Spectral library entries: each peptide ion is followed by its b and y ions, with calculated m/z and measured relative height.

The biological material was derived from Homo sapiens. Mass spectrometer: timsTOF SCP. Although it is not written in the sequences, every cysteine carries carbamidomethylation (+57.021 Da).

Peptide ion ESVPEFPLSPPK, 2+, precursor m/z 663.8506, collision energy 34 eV
341.218 ... 100 <y3>; 428.250 ... 82 <y4>; 638.387 ... 74 <y6>; 914.498 ... 42 <y8>; 1011.551 ... 35 <y9>

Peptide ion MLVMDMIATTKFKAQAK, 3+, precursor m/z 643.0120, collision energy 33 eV
245.132 ... 100 <b2>; 344.200 ... 44 <b3>; 417.246 ... 65 <y4>; 618.313 ... 72 <b11(2+)>; 691.848 ... 76 <b12(2+)>
791.414 ... 39 <b14(2+)>; 792.418 ... 85 <y14(2+)>; 841.952 ... 61 <y15(2+)>

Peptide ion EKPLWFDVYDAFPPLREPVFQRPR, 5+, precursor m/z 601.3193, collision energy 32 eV
450.264 ... 100 <y7(2+)>; 468.282 ... 72 <b4>; 508.266 ... 15 <b8(2+)>; 654.361 ... 42 <b5>; 697.904 ... 73 <y11(2+)>
703.400 ... 38 <y5>; 746.431 ... 100 <y12(2+)>; 801.429 ... 48 <b6>; 819.965 ... 36 <y13(2+)>; 855.484 ... 41 <y14(2+)>
912.997 ... 21 <y15(2+)>; 916.456 ... 6 <b7>; 1015.525 ... 21 <b8>

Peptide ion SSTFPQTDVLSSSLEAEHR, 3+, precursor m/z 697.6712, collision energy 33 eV
441.220 ... 66 <y3>; 464.728 ... 100 <y8(2+)>; 564.786 ... 67 <y10(2+)>; 641.300 ... 69 <y5>; 749.346 ... 66 <b7>
834.913 ... 63 <y15(2+)>; 841.416 ... 51 <y7>; 908.447 ... 70 <y16(2+)>; 928.448 ... 36 <y8>; 958.947 ... 62 <b18(2+)>
958.971 ... 62 <y17(2+)>; 963.442 ... 32 <b9>; 1128.564 ... 78 <y10>

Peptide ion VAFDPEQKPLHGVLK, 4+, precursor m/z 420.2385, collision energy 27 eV
260.197 ... 37 <y2>; 359.265 ... 42 <y3>; 382.245 ... 67 <y7(2+)>; 416.287 ... 67 <y4>; 510.322 ... 50 <y9(2+)>
553.346 ... 40 <y5>; 574.843 ... 87 <y10(2+)>; 623.369 ... 38 <y11(2+)>; 666.430 ... 35 <y6>; 680.883 ... 29 <y12(2+)>
763.482 ... 100 <y7>; 766.417 ... 14 <b14(2+)>; 891.577 ... 28 <y8>; 1019.636 ... 49 <y9>; 1148.679 ... 36 <y10>

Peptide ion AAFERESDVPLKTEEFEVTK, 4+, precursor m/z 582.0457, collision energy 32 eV
248.160 ... 26 <y2>; 347.229 ... 34 <y3>; 441.216 ... 17 <y7(2+)>; 476.271 ... 22 <y4>; 503.235 ... 30 <b9(2+)>
555.787 ... 34 <y9(2+)>; 608.304 ... 25 <b11(2+)>; 612.330 ... 14 <y10(2+)>; 623.340 ... 45 <y5>; 660.856 ... 100 <y11(2+)>
672.351 ... 18 <b12(2+)>; 710.390 ... 43 <y12(2+)>; 752.383 ... 94 <y6>; 791.368 ... 3 <b7>; 875.941 ... 38 <y15(2+)>
881.425 ... 90 <y7>; 906.395 ... 60 <b8>; 982.473 ... 62 <y8>; 1005.464 ... 43 <b9>; 1110.568 ... 19 <y9>
1223.652 ... 32 <y10>; 1320.705 ... 31 <y11>

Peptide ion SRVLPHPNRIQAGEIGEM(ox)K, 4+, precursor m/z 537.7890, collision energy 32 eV
240.610 ... 5 <y4(2+)>; 244.140 ... 38 <b2>; 294.148 ... 45 <y2>; 343.209 ... 49 <b3>; 345.706 ... 50 <b6(2+)>
390.184 ... 42 <y7(2+)>; 423.191 ... 27 <y3>; 451.254 ... 29 <b8(2+)>; 456.293 ... 100 <b4>; 480.212 ... 51 <y4>
529.304 ... 23 <b9(2+)>; 553.346 ... 38 <b5>; 593.296 ... 29 <y5>; 624.324 ... 40 <y11(2+)>; 649.876 ... 40 <b11(2+)>
681.346 ... 26 <y12(2+)>; 685.394 ... 22 <b12(2+)>; 690.405 ... 38 <b6>; 713.905 ... 39 <b13(2+)>; 729.872 ... 47 <y13(2+)>
778.426 ... 27 <b14(2+)>; 779.360 ... 40 <y7>; 834.968 ... 22 <b15(2+)>; 850.398 ... 25 <y8>; 863.479 ... 29 <b16(2+)>
928.000 ... 4 <b17(2+)>

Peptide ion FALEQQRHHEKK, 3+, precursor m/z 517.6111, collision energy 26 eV
332.197 ... 92 <b3>; 610.318 ... 100 <y9(2+)>; 638.813 ... 59 <b10(2+)>; 666.860 ... 64 <y10(2+)>; 702.379 ... 18 <y11(2+)>
702.860 ... 67 <b11(2+)>

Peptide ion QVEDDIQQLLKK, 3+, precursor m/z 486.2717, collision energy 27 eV
228.134 ... 51 <b2>; 357.177 ... 49 <b3>; 379.250 ... 49 <y6(2+)>; 388.292 ... 48 <y3>; 435.792 ... 55 <y7(2+)>
472.204 ... 49 <b4>; 493.306 ... 59 <y8(2+)>; 501.376 ... 98 <y4>; 550.819 ... 76 <y9(2+)>; 587.231 ... 35 <b5>
615.340 ... 100 <y10(2+)>; 629.434 ... 86 <y5>; 664.875 ... 43 <y11(2+)>; 700.315 ... 29 <b6>; 757.493 ... 53 <y6>
828.373 ... 23 <b7>; 870.577 ... 26 <y7>; 985.604 ... 28 <y8>; 1069.516 ... 38 <b9>

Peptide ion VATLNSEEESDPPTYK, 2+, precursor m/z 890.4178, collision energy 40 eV
272.160 ... 22 <b3>; 310.176 ... 13 <y2>; 385.245 ... 31 <b4>; 411.224 ... 7 <y3>; 499.287 ... 27 <b5>
508.277 ... 50 <y4>; 586.320 ... 17 <b6>; 605.329 ... 100 <y5>; 715.362 ... 12 <b7>; 720.356 ... 17 <y6>
807.388 ... 33 <y7>; 844.405 ... 15 <b8>; 936.431 ... 19 <y8>; 973.447 ... 8 <b9>; 1060.479 ... 23 <b10>
1065.474 ... 4 <y9>; 1175.506 ... 16 <b11>; 1194.516 ... 13 <y10>; 1281.548 ... 10 <y11>; 1395.591 ... 10 <y12>

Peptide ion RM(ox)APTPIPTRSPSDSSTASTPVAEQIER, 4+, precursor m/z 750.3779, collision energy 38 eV
335.671 ... 47 <b6(2+)>; 375.181 ... 32 <b3>; 417.246 ... 21 <y3>; 471.256 ... 100 <y8(2+)>; 545.304 ... 24 <y4>
573.281 ... 52 <b5>; 674.347 ... 22 <y5>; 704.872 ... 62 <b13(2+)>; 745.384 ... 20 <y6>; 762.385 ... 32 <b14(2+)>
783.418 ... 28 <b7>; 805.901 ... 43 <b15(2+)>; 844.452 ... 41 <y7>; 899.941 ... 43 <b17(2+)>; 935.460 ... 54 <b18(2+)>
941.505 ... 37 <y8>; 978.976 ... 36 <b19(2+)>; 1042.553 ... 22 <y9>